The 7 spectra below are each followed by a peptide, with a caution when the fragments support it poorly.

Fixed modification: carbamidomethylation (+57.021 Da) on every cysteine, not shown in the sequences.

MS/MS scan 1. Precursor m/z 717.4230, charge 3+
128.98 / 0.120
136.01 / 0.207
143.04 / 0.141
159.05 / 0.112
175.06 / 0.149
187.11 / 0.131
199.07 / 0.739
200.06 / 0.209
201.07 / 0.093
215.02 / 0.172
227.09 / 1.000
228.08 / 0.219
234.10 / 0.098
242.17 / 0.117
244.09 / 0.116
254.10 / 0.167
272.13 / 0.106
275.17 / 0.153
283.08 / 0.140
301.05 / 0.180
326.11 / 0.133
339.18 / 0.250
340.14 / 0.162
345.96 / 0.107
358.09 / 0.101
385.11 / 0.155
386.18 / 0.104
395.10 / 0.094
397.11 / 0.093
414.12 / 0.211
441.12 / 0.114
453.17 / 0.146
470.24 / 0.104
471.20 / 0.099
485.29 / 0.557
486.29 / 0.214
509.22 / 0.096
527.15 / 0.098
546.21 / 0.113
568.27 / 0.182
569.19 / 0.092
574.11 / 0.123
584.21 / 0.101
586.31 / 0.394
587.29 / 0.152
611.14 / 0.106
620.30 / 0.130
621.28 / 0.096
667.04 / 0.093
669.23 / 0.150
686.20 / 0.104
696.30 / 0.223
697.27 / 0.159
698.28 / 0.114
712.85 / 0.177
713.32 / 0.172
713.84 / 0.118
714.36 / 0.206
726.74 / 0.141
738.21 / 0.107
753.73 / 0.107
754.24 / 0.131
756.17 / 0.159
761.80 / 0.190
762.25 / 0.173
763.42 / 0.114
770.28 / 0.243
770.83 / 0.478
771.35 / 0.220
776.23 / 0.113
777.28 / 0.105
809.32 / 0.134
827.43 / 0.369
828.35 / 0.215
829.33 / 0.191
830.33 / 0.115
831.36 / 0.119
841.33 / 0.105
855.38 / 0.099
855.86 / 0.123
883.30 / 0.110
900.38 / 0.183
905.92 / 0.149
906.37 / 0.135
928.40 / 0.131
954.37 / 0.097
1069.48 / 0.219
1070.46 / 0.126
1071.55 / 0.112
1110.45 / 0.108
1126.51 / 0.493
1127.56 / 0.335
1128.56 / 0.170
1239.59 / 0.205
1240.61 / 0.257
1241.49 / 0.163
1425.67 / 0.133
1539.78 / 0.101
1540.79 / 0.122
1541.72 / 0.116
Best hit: no reliable match

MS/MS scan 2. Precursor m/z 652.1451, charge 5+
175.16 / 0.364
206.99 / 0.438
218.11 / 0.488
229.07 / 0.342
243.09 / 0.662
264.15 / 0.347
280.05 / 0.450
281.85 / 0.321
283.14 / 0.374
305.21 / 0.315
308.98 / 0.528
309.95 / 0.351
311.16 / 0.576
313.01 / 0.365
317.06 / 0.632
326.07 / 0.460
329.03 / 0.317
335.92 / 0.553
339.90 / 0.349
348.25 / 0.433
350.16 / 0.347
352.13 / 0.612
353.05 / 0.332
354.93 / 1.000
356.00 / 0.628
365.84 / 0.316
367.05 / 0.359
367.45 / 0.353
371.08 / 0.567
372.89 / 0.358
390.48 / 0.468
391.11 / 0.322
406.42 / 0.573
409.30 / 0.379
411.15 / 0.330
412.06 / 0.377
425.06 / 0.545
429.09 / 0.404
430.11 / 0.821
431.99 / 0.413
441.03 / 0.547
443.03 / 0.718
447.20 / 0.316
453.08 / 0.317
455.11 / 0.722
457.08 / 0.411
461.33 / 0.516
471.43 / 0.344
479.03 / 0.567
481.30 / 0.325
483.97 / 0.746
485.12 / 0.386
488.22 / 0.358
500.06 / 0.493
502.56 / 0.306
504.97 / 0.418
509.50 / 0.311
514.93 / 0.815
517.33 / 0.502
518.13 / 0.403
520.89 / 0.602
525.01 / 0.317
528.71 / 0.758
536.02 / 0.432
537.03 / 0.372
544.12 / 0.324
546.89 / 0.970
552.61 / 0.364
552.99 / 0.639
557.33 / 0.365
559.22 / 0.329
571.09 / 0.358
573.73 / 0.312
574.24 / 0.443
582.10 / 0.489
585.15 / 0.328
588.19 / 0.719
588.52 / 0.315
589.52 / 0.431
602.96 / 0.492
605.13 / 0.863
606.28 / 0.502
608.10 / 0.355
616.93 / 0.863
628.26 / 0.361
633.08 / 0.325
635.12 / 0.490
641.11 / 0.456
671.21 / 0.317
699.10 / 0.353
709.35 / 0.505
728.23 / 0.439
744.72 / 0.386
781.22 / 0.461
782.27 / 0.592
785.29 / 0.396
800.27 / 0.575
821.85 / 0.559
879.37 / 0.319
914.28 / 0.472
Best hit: no peptide assigned

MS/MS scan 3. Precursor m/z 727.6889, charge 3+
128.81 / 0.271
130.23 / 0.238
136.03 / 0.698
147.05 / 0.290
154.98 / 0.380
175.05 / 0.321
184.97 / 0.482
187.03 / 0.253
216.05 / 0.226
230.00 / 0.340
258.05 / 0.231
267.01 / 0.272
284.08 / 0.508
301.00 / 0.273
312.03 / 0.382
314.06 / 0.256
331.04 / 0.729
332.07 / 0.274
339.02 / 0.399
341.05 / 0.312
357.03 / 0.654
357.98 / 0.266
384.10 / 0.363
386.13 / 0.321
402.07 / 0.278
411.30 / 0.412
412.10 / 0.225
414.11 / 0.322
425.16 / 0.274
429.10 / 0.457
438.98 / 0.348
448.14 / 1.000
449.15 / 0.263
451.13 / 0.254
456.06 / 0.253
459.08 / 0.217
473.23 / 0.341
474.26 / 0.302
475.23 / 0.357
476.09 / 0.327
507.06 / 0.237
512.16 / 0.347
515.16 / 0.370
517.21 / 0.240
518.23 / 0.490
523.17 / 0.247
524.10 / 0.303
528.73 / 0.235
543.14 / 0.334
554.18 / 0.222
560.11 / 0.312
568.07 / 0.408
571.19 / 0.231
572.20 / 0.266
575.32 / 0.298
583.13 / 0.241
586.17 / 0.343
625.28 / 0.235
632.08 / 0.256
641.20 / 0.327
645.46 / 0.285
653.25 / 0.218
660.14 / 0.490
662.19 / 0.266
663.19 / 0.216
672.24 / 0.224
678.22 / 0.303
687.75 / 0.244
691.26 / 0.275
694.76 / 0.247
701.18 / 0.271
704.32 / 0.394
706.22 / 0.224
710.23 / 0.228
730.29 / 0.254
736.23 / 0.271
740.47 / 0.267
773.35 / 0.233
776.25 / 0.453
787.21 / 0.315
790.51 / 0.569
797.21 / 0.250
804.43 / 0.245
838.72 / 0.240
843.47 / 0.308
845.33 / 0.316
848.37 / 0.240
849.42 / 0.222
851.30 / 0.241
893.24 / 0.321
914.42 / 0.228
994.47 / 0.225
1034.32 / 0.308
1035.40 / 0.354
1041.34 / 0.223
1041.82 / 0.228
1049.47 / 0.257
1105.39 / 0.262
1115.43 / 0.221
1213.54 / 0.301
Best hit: no peptide assigned

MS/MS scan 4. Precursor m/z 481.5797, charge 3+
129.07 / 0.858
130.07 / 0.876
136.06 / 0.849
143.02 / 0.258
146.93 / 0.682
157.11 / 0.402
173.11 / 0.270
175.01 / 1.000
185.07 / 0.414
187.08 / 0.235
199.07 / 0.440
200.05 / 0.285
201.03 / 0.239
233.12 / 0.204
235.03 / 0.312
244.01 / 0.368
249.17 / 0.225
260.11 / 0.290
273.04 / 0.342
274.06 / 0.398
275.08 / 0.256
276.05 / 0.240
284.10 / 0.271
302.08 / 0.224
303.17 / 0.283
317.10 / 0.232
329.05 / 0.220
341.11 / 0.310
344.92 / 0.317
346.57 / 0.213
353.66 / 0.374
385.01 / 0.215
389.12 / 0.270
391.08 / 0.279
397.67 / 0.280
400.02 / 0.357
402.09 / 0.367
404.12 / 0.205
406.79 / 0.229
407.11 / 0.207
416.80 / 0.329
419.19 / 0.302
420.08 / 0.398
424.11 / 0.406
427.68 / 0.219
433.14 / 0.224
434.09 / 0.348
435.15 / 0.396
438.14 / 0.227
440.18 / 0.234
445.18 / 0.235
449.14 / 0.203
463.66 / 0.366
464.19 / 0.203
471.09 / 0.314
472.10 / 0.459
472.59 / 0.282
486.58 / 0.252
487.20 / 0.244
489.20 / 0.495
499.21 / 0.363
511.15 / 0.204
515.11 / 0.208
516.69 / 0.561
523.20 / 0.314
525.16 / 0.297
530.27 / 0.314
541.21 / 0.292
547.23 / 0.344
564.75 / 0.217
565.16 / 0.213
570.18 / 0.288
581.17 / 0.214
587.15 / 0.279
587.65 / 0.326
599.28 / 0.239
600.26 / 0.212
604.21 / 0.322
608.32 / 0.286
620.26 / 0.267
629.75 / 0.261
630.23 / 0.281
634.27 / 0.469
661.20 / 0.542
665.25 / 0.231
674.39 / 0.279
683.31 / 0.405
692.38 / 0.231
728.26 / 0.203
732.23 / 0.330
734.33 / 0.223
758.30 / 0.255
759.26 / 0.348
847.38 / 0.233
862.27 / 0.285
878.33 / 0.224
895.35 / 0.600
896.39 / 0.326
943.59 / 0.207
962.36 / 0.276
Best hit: not identified

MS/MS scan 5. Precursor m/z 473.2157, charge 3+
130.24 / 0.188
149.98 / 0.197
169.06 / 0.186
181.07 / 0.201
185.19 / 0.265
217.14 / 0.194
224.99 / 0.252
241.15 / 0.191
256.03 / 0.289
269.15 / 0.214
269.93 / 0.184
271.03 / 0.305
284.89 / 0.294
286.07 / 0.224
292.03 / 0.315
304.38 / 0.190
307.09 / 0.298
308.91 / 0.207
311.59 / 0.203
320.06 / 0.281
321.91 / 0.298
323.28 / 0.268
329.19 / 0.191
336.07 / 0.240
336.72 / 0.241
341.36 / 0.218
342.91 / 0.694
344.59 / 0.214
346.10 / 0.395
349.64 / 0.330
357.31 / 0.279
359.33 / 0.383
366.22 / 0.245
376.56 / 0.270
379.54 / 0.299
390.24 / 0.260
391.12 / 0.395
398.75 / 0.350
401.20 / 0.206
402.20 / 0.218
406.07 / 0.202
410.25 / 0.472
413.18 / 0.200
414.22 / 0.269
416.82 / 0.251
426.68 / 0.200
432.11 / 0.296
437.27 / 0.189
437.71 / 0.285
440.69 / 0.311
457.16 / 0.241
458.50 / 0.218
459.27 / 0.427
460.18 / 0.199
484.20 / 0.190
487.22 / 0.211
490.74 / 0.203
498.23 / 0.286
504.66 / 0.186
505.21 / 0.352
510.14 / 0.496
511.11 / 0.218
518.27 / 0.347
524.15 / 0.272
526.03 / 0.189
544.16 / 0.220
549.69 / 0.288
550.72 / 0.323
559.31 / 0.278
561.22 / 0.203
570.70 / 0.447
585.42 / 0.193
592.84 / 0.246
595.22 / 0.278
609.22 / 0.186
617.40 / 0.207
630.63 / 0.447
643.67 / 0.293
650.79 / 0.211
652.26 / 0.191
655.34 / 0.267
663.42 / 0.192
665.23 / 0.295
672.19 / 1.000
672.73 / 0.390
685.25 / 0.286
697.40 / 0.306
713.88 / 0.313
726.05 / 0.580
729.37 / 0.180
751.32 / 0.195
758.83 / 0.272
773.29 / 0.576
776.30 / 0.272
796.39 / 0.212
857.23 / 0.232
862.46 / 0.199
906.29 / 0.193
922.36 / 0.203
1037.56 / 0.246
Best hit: none found

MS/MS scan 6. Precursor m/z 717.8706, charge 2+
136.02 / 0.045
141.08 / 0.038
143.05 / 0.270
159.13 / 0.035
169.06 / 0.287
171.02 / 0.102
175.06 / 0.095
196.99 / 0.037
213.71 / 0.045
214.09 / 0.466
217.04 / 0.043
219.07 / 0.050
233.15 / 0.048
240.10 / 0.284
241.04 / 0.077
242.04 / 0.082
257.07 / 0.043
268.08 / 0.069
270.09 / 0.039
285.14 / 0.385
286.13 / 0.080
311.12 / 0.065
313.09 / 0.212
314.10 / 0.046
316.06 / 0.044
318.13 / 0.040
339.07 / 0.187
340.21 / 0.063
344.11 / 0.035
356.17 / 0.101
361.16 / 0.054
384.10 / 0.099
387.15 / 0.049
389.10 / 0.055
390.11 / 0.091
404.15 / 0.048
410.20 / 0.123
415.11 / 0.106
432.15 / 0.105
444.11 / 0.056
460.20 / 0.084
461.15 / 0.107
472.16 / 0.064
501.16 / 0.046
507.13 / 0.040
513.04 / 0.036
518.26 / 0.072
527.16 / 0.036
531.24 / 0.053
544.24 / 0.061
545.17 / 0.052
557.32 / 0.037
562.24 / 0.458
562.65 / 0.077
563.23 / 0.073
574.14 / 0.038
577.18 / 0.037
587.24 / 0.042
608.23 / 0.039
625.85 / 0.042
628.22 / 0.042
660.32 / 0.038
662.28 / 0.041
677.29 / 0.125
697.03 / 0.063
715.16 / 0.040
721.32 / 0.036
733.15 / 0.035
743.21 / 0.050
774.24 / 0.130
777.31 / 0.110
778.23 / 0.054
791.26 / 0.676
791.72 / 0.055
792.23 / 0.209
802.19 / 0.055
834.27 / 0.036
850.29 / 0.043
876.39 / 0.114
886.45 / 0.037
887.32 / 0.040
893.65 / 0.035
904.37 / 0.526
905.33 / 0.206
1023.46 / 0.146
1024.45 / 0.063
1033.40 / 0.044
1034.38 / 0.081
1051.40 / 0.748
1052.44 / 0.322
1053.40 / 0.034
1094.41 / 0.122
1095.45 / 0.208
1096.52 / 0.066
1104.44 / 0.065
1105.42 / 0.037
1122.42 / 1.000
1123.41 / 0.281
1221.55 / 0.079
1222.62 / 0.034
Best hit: unknown

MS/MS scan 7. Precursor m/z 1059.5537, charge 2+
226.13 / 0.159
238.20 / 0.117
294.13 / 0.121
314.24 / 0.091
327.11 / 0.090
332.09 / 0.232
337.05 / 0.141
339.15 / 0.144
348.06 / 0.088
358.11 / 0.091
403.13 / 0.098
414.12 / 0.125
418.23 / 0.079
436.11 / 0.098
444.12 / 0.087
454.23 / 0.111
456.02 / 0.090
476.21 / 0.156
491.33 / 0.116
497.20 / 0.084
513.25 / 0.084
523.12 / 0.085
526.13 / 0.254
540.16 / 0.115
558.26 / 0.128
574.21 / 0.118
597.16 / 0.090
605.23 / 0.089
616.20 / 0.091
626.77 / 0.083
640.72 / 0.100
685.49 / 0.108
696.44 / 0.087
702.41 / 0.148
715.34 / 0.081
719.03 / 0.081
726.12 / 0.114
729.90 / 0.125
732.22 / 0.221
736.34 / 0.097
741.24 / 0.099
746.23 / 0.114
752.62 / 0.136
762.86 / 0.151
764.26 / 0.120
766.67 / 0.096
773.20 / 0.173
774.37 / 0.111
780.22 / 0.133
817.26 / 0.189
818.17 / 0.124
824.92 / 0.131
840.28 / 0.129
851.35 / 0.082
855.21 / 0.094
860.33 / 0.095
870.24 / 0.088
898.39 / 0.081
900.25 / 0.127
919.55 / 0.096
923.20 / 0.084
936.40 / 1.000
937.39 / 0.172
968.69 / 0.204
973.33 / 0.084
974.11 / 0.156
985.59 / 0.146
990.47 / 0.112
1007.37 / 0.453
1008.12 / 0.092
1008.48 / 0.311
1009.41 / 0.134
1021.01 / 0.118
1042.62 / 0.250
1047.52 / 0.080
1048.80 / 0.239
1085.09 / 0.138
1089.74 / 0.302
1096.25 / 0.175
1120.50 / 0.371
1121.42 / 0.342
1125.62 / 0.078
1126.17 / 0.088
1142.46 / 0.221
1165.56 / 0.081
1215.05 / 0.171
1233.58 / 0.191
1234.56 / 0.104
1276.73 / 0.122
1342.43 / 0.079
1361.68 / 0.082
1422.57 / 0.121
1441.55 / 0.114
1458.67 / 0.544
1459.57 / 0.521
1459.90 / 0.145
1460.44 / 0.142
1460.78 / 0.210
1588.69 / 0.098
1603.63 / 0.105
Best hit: none found

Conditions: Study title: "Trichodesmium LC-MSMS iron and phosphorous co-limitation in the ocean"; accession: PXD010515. organism=Trichodesmium erythraeum IMS101. The sample: strain: IMS101. The protease here was trypsin. Instrument = Orbitrap Fusion. Fragments were measured at unit resolution, so match them within 0.5 m/z.